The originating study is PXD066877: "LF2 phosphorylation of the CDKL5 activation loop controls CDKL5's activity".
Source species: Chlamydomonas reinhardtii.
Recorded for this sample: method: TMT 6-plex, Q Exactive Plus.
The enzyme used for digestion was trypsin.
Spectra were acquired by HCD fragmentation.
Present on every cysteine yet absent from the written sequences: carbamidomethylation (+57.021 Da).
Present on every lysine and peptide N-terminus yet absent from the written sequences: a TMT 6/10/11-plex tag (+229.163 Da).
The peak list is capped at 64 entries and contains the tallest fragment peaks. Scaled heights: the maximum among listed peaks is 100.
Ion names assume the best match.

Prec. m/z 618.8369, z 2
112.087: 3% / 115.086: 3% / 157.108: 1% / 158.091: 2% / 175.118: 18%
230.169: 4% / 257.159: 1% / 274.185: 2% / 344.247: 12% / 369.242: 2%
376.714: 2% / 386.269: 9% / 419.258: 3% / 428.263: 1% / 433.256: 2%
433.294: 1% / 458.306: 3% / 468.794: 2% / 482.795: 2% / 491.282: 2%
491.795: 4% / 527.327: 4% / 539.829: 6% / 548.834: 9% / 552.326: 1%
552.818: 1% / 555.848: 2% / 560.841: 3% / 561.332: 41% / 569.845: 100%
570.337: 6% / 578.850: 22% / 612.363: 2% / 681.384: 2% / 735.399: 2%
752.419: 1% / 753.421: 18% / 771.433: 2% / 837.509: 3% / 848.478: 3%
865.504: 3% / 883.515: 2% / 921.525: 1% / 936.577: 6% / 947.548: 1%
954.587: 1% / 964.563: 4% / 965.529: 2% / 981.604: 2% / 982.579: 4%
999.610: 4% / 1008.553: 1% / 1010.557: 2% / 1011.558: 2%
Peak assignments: imm R-NH3 (112.09); y1-H2O (157.11); y1-NH3 (158.09); y1 (175.12); intact tag (230.17); y2-NH3 (257.16); y2 (274.19); b5-H3PO4²⁺ (376.71); b1 (386.27); b6-H3PO4²⁺ (433.26); y4 (458.31); y5-H3PO4 (527.33); p-H3PO4²⁺ (569.85); b3 (612.36); b4-H3PO4 (681.38); b5-H3PO4 (752.42); y7-H3PO4 (753.42); b6-H3PO4 (865.50); b7-H3PO4 (964.56)
Best match: RPES[+79.9663]ALVR
P(correct): 99%
Mods: phosphorylation on S4 | Chemical formula: C47[13C]4H91N15[15N]O17P | Monoisotopic mass: 1235.6590 Da | Matched intensity: 53% | Bonds covered: 5 of 7 | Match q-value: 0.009 | Source protein: EF-hand domain-containing protein (CHLRE_03g144607v5, A0A2K3DV58) | Taxon: Chlamydomonas reinhardtii | Neutral mass: 1235.659 Da | Order not shown by the fragments: P2-E3, A5-L6